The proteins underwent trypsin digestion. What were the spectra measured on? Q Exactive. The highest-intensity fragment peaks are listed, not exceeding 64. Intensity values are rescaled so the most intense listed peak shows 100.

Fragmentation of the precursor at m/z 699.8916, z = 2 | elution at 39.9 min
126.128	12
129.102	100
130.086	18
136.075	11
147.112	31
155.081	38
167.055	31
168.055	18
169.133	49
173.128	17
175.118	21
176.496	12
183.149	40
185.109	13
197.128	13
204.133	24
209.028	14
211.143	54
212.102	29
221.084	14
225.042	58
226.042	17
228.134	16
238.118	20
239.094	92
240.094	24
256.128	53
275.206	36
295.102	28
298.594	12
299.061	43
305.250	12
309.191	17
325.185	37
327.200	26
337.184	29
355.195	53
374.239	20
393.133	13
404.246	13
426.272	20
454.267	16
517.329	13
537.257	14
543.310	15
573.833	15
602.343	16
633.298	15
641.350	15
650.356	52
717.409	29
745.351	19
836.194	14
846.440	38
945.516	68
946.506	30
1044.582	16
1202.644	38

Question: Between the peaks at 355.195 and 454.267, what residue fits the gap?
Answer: The difference is 99.072, which corresponds to valine (V), residue mass 99.068.

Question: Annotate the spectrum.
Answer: 129.102 [y1-H2O]; 130.086 [y1-NH3]; 147.112 [y1]; 169.133 [a2]; 197.128 [b2]; 238.118 [PGT-H2O internal]; 256.128 [PGT internal]; 275.206 [y2]; 327.200 [a4]; 337.184 [b4-H2O]; 355.195 [b4]; 404.246 [y3]; 454.267 [b5]; 517.329 [y4]; 641.350 [y12-H2O^2+]; 650.356 [y12^2+]; 717.409 [y6]; 846.440 [y7]; 945.516 [y8]; 1044.582 [y9]; 1202.644 [y11]

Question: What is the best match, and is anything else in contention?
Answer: VPGTVVEAELEKK, 0.99

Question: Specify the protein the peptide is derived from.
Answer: PepSY domain-containing protein (NITMOv2_3764, A0A0K2GGR9), residues 56 to 68.

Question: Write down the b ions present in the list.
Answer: b2, b4 and b5.